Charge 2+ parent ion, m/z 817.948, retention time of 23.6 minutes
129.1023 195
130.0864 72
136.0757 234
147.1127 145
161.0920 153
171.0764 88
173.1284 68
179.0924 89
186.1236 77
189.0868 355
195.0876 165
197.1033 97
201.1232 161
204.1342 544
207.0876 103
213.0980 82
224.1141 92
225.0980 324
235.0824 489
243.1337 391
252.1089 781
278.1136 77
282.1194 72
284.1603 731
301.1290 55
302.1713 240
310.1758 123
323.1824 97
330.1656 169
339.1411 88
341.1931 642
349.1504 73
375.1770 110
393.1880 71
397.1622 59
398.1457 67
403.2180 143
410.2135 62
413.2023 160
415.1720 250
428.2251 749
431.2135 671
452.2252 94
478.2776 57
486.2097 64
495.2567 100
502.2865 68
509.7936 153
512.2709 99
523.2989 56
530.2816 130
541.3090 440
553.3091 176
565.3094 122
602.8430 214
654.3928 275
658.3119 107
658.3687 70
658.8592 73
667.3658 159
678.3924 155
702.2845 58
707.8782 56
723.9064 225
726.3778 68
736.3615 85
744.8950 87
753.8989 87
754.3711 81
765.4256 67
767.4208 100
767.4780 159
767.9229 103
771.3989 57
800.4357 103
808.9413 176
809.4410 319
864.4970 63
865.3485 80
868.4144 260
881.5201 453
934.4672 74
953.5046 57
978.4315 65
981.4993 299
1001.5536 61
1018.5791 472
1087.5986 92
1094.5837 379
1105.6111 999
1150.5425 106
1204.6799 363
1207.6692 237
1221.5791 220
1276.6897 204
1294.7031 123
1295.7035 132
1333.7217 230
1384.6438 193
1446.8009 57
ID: TSLEVSHNLLLSHGK
Confidence in the match: 99%
Chemical formula: C71H119N21O23 | Matched intensity: 81% | Bond coverage: 14 of 14 | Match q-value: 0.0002 | Protein: Beta-glucosidase A (bglA, P26208) | Organism: Acetivibrio thermocellus
Annotated peaks:
129.1023: y1-H2O
130.0864: y1-NH3
147.1127: y1
161.0920: a2
171.0764: b2-H2O
173.1284: int SL-CO
186.1236: y2-H2O
189.0868: b2
195.0876: int HG
197.1033: int SH-CO
201.1232: int SL
204.1342: y2
207.0876: int SH-H2O
224.1141: int HN-CO
225.0980: int SH
243.1337: int LE
252.1089: int HN
282.1194: int SHG
284.1603: b3-H2O
302.1713: b3
323.1824: y3-H2O
330.1656: int SLE
339.1411: int SHN
341.1931: y3
403.2180: a4
410.2135: y4-H2O
413.2023: b4-H2O
428.2251: y4
431.2135: b4
452.2252: int SHNL
478.2776: int HNLL
502.2865: a5
509.7936: y9^2
512.2709: b5-H2O
523.2989: y5-H2O
530.2816: b5
541.3090: y5
553.3091: y10^2
602.8430: y11^2
654.3928: y6
667.3658: y12^2
723.9064: y13^2
726.3778: a7
736.3615: b7-H2O
744.8950: b14^2
754.3711: b7
767.4208: y14^2
767.4780: y7
767.9229: y14^2 iso1
808.9413: parent-H2O^2
809.4410: parent-NH3^2
864.4970: y8-NH3
868.4144: b8
881.5201: y8
953.5046: a9
981.4993: b9
1001.5536: y9-NH3
1018.5791: y9
1087.5986: y10-H2O
1094.5837: b10
1105.6111: y10
1204.6799: y11
1207.6692: b11
1276.6897: b12-H2O
1294.7031: b12
1295.7035: b12 iso1
1333.7217: y12
1446.8009: y13

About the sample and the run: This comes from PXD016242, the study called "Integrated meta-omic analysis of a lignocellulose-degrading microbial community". Conditions of this sample: organism: SEM1b microbial consortium (Ruminiclostridium thermocellum, Coprothermobacter proteolyticus, Methanothermobacter thermautotrophicus and others); material: cells from culture; medium: spruce cellulose medium; time: 23 h. Protease for the digest: trypsin. MS/MS on Q Exactive, fragmentation by HCD.